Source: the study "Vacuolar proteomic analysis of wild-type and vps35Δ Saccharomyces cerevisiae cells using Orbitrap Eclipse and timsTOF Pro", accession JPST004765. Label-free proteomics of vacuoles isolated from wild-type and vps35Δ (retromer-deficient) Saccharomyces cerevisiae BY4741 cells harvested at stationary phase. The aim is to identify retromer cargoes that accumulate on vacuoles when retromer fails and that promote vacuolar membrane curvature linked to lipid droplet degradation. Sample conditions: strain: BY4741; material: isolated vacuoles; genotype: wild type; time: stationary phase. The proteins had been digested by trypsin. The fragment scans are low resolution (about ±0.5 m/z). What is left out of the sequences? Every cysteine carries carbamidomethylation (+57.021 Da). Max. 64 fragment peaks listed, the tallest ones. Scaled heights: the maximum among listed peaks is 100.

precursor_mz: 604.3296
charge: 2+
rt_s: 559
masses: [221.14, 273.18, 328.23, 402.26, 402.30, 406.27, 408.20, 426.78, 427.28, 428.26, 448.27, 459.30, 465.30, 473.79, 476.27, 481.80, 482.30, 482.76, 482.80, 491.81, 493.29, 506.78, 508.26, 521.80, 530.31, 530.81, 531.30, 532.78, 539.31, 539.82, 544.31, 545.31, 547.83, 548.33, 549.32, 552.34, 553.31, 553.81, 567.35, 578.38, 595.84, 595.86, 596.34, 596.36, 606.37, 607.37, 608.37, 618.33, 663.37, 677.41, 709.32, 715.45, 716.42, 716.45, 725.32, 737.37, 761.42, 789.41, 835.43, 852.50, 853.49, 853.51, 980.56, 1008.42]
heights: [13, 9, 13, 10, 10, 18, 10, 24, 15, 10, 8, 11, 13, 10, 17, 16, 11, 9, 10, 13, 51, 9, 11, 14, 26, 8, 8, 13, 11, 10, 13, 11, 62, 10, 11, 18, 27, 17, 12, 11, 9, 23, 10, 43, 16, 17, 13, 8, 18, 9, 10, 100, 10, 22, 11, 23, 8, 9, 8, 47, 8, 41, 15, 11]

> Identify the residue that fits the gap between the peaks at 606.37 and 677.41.
Observed difference: 71.04. Matching residue: alanine (A). Residue mass: 71.04.

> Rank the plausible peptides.
INQHIAENIR (0.99)

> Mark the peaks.
ion	m/z
y3+	402.30
y4+	531.30
y6+	715.45
y7+	852.50
y7++	426.78
y8+	980.56
y9++	547.83
b4+	493.29
b5+	606.37
b6+	677.41
y7-NH3+	835.43
b4-NH3+	476.27
b7-NH3+	789.41
a3+	328.23
a4+	465.30
y6+ iso1	716.42
y7+ iso1	853.49

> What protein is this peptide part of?
V-type proton ATPase subunit F (VMA7, P39111), residues 69 to 78.

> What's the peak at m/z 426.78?
The identity of the m/z 426.78 peak is y7++: the last 7 residues (HIAENIR), charge 2+.

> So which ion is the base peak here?
The peak at m/z 715.45 comes from y6+, that is, the last 6 residues (IAENIR), charge 1+.

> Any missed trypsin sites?
No, none.